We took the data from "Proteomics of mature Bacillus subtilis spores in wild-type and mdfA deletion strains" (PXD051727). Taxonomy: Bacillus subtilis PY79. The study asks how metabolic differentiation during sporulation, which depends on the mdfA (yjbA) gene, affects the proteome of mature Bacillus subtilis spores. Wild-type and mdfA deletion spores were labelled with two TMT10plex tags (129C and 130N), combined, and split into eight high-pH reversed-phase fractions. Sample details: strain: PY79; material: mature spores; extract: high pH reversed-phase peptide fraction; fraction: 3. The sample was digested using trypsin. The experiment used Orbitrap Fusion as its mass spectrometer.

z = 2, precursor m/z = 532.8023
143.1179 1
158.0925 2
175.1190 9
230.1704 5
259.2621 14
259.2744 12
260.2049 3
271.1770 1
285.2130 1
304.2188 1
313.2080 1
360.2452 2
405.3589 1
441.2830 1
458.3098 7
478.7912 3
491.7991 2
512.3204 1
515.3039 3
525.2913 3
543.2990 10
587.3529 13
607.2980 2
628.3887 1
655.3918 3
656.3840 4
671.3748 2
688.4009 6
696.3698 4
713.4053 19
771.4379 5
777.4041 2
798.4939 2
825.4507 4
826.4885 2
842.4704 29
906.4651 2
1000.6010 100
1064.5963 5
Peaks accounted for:
* 158.0925 = y1-17
* 175.1190 = y1
* 230.1704 = whole tag
* 271.1770 = y2-17
* 441.2830 = y4-17
* 458.3098 = y4
* 543.2990 = b3-64
* 587.3529 = y5
* 607.2980 = b3
* 656.3840 = b4-64
* 671.3748 = y6-17
* 688.4009 = y6
* 713.4053 = b5-64
* 777.4041 = b5
* 826.4885 = b6-64
* 1064.5963 = parent
Call: (tmt)-M(ox)TELGIR (0.99)
Mods: a TMT 6/10/11-plex tag on the N-terminus and oxidation on M1
Formula: C42[13C]4H82N11[15N]O14S
Intensity explained: 32%
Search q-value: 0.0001
Precursor neutral mass: 1063.590 Da
Order not shown by the fragments: L4-G5